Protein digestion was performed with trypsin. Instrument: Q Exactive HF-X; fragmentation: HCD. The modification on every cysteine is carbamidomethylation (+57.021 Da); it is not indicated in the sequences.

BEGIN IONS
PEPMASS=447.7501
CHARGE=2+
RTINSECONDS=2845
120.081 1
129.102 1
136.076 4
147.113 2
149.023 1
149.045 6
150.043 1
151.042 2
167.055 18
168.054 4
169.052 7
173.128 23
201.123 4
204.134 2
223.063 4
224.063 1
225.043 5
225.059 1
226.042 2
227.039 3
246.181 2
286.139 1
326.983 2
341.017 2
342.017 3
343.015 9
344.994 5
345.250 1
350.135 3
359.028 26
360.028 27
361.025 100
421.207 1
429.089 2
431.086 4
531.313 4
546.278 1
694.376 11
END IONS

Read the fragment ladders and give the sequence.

Precursor (2+) at m/z 447.7501: neutral mass 893.486 Da.

Start at 19.018 (water plus a proton) and follow the y series from the C-terminus:
y1 147.113: +128.095 = K
y2 246.181: +99.068 = V
y3 345.250: +99.069 = V
y 531.313: +186.063 = maybe W, or A + D, or E + G; order not shown
y 694.376: +163.063 = Y
Intact peptide (MH+) less the final y ion: 200.12 = maybe L/I + S, or T + V; order not shown

b series, read from the N-terminus, beginning at a proton (1.007):
b2 201.123: +200.116 = maybe L/I + S, or T + V; order not shown
b4 421.207: +220.084 = maybe G + Y; order not shown

Across the two ladders, b 421.207 to the complement of y 531.313: 57.02 = G
Across the two ladders, b 421.207 to the complement of y 345.250: 129.04 = E

Reading, N- to C-terminus: <gap 200.116>YGEVVK (unresolved stretches are given as masses).

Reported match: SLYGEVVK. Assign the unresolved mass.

- SL: calculated 200.116, observed 200.116
Calculated mass 893.486 Da; observed 893.486 Da.

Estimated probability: 99%
Peak identities: a2 = 173.128, y6 = 694.376, y5 = 531.313, b2 = 201.123, imm(Y) = 136.076, y2 = 246.181, y1 = 147.113, b4 = 421.207, y1-H2O = 129.102, y3 = 345.250